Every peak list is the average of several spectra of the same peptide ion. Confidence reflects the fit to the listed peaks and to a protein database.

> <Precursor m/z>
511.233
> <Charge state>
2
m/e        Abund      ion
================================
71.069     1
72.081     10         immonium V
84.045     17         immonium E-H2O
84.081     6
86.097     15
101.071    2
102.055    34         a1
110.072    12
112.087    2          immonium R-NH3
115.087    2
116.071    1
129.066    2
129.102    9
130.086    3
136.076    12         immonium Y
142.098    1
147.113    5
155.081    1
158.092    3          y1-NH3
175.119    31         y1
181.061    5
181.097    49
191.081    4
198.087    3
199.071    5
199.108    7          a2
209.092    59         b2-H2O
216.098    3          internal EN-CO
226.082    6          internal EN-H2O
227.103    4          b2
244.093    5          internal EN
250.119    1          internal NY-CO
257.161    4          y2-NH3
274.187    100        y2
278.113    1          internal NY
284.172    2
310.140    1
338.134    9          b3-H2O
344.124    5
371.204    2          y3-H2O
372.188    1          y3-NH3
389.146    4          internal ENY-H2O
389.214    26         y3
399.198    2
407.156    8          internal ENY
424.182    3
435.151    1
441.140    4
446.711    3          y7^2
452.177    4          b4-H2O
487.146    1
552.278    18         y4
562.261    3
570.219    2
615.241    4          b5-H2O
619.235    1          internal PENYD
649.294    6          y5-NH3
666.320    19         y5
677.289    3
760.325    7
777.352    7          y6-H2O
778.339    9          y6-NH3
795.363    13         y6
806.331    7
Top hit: EPENYDVR (prob. 99%)
Modified residues: none
Share of listed intensity explained: 72%
Taxon: Escherichia coli
Order taken from the database: none

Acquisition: The sample was taken from Escherichia coli. How were the ions fragmented? By HCD.